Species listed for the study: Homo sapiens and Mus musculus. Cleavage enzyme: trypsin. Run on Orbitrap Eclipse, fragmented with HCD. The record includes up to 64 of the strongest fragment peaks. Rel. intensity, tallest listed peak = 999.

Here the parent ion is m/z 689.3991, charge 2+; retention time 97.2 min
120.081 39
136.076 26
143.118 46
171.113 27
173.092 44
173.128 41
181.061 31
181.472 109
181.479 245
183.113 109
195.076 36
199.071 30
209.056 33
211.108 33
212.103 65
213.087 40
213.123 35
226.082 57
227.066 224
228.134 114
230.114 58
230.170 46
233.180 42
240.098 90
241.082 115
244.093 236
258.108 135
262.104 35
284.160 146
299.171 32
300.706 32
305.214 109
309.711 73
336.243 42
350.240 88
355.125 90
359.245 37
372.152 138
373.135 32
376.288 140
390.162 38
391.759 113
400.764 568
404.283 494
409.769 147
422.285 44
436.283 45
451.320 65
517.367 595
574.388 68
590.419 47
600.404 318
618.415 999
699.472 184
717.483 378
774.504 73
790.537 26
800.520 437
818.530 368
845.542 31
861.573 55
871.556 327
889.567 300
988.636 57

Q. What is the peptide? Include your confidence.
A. {"[+304.2071]-VLTVTAVQEN": "99%"}

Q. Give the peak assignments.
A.
y2: 262.10
y3: 390.16
b1: 404.28
b2: 517.37
b3: 618.42
b4: 717.48
b5: 818.53
b6: 889.57
b7: 988.64
y2-H2O: 244.09
y3-H2O: 372.15
y3-NH3: 373.14
b3-H2O: 600.40
b4-H2O: 699.47
b5-H2O: 800.52
b6-H2O: 871.56
a1: 376.29
a3: 590.42
a5: 790.54
a6: 861.57
internal AV-CO: 143.12
internal AV: 171.11
internal TA: 173.09
internal VQ: 228.13
internal QE-CO: 230.11
internal QE-H2O: 240.10
internal QE: 258.11
internal AVQ: 299.17
tag ion: 305.21

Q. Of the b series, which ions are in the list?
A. b1, b2, b3, b4, b5, b6 and b7.

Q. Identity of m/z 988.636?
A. m/z 988.636, ion b7, the first 7 residues (VLTVTAV), charge 1+.

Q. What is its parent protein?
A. Trifunctional purine biosynthetic protein adenosine-3 (Gart, Q64737, Mus musculus), residues 386 to 395.